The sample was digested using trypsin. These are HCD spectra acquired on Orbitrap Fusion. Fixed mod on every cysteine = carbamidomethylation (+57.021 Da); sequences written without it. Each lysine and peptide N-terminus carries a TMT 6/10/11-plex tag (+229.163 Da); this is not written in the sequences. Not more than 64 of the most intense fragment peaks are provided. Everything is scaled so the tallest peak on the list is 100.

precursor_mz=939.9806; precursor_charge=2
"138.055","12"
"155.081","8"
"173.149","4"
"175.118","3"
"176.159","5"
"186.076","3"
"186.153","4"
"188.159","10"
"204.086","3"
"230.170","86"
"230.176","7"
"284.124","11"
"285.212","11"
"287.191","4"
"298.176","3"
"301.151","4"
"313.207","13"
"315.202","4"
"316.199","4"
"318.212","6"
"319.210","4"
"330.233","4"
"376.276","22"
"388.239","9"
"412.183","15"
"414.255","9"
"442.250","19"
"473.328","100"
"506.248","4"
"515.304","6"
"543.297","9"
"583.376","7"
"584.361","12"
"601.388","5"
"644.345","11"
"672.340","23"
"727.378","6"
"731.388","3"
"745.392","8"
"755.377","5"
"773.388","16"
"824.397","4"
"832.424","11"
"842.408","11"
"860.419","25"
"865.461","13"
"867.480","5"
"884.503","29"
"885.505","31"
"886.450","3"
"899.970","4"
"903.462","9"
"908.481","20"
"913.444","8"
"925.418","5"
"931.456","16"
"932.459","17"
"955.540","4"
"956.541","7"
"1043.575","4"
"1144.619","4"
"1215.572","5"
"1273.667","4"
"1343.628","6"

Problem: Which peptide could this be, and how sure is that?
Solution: M[+15.9949]ETETSAPGEQPK
Certainty: firm, 99%

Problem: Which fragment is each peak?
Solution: 376.276 y1 +K; 473.328 y2 +P; 601.388 y3 +Q; 884.503 y6 +PGE; 955.540 y7 +A; 506.248 b2 +M[+15.9949]E; 583.376 y3-H2O; 584.361 y3-NH3; 867.480 y6-NH3; 442.250 b2-CH4SO; 543.297 b3-CH4SO; 672.340 b4-CH4SO; 773.388 b5-CH4SO; 860.419 b6-CH4SO; 931.456 b7-CH4SO; 284.124 PGE internal; 412.183 PGEQ internal; 230.170 whole tag; 885.505 y6 isotope; 932.459 b7-CH4SO isotope

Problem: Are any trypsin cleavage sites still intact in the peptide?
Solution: No site was missed.

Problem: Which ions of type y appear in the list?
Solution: y1, y2, y3, y6 and y7.

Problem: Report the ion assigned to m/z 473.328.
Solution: The peak at m/z 473.328 comes from y2, that is, the last 2 residues (PK), charge 1+.

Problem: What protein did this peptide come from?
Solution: Electrogenic sodium bicarbonate cotransporter 1 (Slc4a4, Q9JI66), residues 857 to 869; the same sequence is also encoded elsewhere (other genes: 1).